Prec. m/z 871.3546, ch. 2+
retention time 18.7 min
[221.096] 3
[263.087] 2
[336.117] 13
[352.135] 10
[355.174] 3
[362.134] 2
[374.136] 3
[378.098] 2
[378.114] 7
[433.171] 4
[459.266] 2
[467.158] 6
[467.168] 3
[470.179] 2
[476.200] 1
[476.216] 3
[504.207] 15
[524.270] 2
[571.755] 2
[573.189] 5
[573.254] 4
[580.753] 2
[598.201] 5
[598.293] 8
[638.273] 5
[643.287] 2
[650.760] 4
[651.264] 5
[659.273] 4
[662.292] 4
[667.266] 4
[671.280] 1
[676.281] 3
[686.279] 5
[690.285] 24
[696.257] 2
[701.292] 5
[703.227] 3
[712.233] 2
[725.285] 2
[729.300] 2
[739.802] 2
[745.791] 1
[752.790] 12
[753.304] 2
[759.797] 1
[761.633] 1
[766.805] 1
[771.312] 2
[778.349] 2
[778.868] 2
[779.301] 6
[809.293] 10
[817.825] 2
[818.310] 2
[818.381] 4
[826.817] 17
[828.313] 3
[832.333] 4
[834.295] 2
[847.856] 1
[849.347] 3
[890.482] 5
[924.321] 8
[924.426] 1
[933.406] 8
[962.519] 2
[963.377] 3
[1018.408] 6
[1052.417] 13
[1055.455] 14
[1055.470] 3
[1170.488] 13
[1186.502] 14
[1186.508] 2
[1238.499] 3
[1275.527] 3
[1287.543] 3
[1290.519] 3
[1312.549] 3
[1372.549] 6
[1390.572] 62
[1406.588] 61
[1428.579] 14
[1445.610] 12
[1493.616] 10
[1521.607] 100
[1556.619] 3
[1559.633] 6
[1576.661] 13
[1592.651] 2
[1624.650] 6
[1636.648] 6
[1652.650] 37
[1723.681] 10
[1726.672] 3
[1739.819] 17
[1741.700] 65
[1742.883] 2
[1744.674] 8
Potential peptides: {"GYDPAWKDPNMDMMA": "99%"}
Theoretical neutral mass: 1740.6946 Da | Precursor error: +0.0 ppm | Share of listed intensity explained: 63% | Taxon: Akkermansia muciniphila | Precursor neutral mass: 1740.695 Da
Peaks accounted for:
1521.607 → b13
1741.700 → prec
1390.572 → b12
1406.588 → y12
1652.650 → b14
690.285 → b6
504.207 → b5
336.117 → b3
1052.417 → y9
752.790 → b13-NH3^2
1493.616 → a13
809.293 → y7
352.135 → y3
924.321 → y8
598.293 → int. PAWKD
933.406 → b8
378.114 → int. MDM
1624.650 → a14
467.158 → y4
1372.549 → b12-H2O
598.201 → y5
638.273 → b11^2
662.292 → a6
818.381 → b7
433.171 → b4
1275.527 → b11
355.174 → int. PAW
1238.499 → y10
817.825 → b14-H2O^2
818.310 → b14-NH3^2
263.087 → int. MM

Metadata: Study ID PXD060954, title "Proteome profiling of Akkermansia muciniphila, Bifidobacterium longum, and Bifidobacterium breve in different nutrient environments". The sample was obtained from Akkermansia muciniphila ATCC BAA-835. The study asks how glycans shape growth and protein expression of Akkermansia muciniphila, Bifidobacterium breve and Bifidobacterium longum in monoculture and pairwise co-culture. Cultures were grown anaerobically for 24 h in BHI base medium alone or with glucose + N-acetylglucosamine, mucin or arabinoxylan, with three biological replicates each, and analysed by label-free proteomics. Experimental condition: strain: ATCC BAA-835; treatment: monoculture; medium: BHI base medium; material: cell pellet; time: 24 h. Cleaved with trypsin. What were the spectra measured on? timsTOF Pro.